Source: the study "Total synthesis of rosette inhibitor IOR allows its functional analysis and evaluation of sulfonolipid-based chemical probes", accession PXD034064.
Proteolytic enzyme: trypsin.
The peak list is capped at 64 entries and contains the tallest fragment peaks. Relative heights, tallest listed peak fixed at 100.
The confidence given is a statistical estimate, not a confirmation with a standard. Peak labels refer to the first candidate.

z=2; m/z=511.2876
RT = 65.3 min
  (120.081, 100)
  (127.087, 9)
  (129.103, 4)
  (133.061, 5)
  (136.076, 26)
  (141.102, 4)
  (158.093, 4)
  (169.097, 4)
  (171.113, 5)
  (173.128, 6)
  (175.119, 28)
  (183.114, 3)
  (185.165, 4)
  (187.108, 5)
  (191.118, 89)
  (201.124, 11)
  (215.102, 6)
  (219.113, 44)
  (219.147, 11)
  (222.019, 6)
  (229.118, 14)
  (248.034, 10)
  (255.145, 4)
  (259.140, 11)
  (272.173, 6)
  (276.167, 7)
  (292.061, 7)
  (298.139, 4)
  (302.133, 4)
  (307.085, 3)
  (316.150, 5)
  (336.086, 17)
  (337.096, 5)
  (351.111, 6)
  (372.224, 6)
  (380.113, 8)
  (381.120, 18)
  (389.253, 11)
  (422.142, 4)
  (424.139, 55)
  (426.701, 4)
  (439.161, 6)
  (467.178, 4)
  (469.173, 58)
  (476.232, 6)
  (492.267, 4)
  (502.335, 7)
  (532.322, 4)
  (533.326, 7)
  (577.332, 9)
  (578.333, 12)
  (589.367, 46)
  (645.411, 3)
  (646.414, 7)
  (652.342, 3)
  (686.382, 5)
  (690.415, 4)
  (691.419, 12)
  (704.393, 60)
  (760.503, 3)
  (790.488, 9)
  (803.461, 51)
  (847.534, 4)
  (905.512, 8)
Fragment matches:
- 175.12: y1
- 276.17: y2
- 389.25: y3
- 502.34: y4
- 589.37: y5
- 704.39: y6
- 803.46: y7
- 219.11: b2
- 158.09: y1-NH3
- 259.14: y2-NH3
- 372.22: y3-NH3
- 686.38: y6-H2O
- 191.12: a2
- 173.13: int(SL-CO)
- 183.11: int(SL-H2O)
- 187.11: int(VD-CO)
- 201.12: int(SL)
- 215.10: int(VD)
- 298.14: int(DSL-H2O)
- 302.13: int(VDS)
- 316.15: int(DSL)
- 120.08: imm(F)
Peptide call: AFVDSLLTR 99%
PTMs: none; Elemental formula: C46H76N12O14; Precursor mass error: +0.2 ppm; Intensity explained: 56%; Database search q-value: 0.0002; Protein match: Serine/threonine protein kinase (PTSG_09611, F2ULH9); Position in protein: 506-514; Observed mass: 1020.561 Da; Order not fixed by the main ion series: A1-F2